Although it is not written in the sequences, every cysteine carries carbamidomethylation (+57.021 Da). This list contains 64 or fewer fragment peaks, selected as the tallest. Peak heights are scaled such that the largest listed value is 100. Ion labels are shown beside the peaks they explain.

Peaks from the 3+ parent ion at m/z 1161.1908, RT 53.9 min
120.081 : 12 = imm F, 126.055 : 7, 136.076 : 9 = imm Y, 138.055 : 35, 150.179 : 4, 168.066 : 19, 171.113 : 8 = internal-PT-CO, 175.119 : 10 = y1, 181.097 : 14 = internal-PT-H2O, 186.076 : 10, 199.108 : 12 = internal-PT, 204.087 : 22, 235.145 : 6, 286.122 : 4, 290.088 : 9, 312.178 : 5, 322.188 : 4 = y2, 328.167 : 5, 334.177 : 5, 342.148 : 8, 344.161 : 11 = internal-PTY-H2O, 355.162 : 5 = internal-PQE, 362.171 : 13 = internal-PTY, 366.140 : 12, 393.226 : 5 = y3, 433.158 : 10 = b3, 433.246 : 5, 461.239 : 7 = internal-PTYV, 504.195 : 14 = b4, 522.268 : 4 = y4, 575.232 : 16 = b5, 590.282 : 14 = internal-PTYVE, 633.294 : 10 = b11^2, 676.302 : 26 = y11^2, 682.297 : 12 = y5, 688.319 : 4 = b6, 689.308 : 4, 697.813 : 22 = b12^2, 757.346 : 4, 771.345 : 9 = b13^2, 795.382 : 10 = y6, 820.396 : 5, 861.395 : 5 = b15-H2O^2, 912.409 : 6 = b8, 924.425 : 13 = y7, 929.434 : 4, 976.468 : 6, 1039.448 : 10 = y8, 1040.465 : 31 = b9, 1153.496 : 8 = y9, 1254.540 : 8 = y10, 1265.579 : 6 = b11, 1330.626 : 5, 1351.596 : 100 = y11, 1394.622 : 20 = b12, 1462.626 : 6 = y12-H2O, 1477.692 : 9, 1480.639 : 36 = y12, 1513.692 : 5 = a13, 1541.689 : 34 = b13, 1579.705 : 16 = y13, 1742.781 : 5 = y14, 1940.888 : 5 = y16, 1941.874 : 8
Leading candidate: [Formyl]-LCMAALSHQPQEFPTYVEPTNDEICEAFR
P(correct): 0.85
Alternative assignments: another sequence or form (prob. 0.15)
Molecular formula: C151H225N39O50S3
Share of listed intensity explained: 74%
Bond coverage: 23 of 28
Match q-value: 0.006
Taxon: Mus musculus
Precursor neutral mass: 3480.551 Da

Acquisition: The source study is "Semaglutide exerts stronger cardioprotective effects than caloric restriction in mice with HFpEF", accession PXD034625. Sample: Mus musculus. Conditions of this sample: material: blood plasma. Enzyme used for proteolysis: trypsin. Tandem mass spectra were obtained by HCD.